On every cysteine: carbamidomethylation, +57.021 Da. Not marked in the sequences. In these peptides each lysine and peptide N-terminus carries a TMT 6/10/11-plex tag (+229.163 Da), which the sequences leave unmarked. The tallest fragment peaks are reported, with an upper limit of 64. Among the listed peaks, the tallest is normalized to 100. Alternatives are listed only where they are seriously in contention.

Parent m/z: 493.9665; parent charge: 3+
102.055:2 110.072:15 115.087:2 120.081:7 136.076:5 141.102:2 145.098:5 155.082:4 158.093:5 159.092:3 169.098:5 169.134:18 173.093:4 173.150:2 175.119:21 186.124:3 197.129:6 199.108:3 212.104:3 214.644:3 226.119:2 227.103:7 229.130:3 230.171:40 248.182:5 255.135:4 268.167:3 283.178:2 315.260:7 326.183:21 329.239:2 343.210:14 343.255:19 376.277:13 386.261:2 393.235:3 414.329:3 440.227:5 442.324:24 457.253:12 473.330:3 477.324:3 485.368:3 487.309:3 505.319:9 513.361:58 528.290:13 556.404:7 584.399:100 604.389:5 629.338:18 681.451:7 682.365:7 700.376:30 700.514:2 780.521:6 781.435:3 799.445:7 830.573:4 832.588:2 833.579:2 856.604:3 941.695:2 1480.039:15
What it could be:
- LVAAPVATANPAR (secure)
Mods: only the fixed ones | Precursor mass error: +0.3 ppm | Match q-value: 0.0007 | Organism: Homo sapiens | Neutral mass: 1478.878 Da
Peak assignments: 141.102 -> int AP-28 | 145.098 -> int AT-28 | 155.082 -> int AT-18 | 158.093 -> y(1)-17 | 169.098 -> int AP | 169.134 -> int PV-28 | 173.093 -> int AT | 175.119 -> y(1) | 197.129 -> int PV | 212.104 -> int NP | 229.130 -> y(4)^2+ | 230.171 -> whole tag | 268.167 -> int APV | 315.260 -> a(1) | 326.183 -> y(3)-17 | 343.210 -> y(3) | 343.255 -> b(1) | 414.329 -> a(2) | 440.227 -> y(4)-17 | 442.324 -> b(2) | 457.253 -> y(4) | 485.368 -> a(3) | 513.361 -> b(3) | 528.290 -> y(5) | 556.404 -> a(4) | 584.399 -> b(4) | 629.338 -> y(6) | 681.451 -> b(5) | 682.365 -> y(7)-18 | 700.376 -> y(7) | 780.521 -> b(6) | 781.435 -> y(8)-18 | 799.445 -> y(8)

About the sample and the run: The sample originates from Homo sapiens. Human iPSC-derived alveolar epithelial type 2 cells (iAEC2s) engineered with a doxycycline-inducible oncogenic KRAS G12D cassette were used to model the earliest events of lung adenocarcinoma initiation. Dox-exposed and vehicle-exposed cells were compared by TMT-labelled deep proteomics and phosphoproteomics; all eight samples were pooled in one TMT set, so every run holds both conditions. Conditions of this sample: strain: iPSC line with NKX2-1 GFP and SFTPC tdTomato reporters; material: iPSC-derived alveolar epithelial type 2 cells; genotype: doxycycline-inducible KRAS G12D in AAVS1; extract: whole proteome; tmt mix: doxycycline vs vehicle. The peptides result from digestion with trypsin. The instrument used was Q Exactive HF-X. The peak lists were processed by MaxQuant, which moves fragments of known charge to their 1+ m/z.